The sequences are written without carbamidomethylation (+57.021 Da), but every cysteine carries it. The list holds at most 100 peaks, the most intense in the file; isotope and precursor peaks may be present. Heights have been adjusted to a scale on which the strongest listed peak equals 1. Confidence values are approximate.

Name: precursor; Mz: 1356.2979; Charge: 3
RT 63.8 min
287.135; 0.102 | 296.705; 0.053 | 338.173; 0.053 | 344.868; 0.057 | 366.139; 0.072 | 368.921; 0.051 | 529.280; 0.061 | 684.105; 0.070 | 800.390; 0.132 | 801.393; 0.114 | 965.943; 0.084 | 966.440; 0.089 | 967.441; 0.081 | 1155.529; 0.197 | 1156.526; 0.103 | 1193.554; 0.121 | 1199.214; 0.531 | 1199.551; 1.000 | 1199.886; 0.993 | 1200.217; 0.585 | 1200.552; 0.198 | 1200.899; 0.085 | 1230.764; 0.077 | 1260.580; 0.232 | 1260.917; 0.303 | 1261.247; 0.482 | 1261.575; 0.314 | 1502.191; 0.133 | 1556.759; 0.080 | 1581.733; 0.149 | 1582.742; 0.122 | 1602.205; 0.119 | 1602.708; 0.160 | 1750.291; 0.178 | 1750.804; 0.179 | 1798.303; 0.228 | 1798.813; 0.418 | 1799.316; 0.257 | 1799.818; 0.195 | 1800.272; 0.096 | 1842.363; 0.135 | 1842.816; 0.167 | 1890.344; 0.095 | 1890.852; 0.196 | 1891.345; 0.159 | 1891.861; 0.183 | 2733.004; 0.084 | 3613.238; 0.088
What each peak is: 529.28 y4; 800.39 y7; 1155.53 y10; 1581.73 y14; 965.94 y17++; 1798.30 y33++; 1890.34 y35++; 1260.58 y35+++; 287.14 b3; 801.39 y7 iso1; 966.44 y17++ iso1; 1156.53 y10 iso1; 1260.92 y35+++ iso1; 1261.25 y35+++ iso2; 1261.58 y35+++ iso3; 1582.74 y14 iso1; 1798.81 y33++ iso1; 1799.32 y33++ iso2; 1799.82 y33++ iso3; 1890.85 y35++ iso1; 1891.35 y35++ iso2; 1891.86 y35++ iso3
Sequence: ASQPSPPAQEAGYSTLAQSYTPDHPSELPEEPSSPQER as its M+1 isotope
Confidence: very low
Close rivals: ASQPSPPAQEAGYSTLAQ[Deamidated]SYTPDHPSELPEEPSSPQER, very low

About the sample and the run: Material from Mus musculus was analysed. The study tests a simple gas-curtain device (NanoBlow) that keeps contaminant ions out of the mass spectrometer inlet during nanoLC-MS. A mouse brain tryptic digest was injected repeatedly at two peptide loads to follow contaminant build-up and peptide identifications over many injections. The sample: material: brain tryptic digest; dose: 100 ng peptide injected. Proteolysis: trypsin. Spectra were acquired by HCD fragmentation; the instrument was Q Exactive.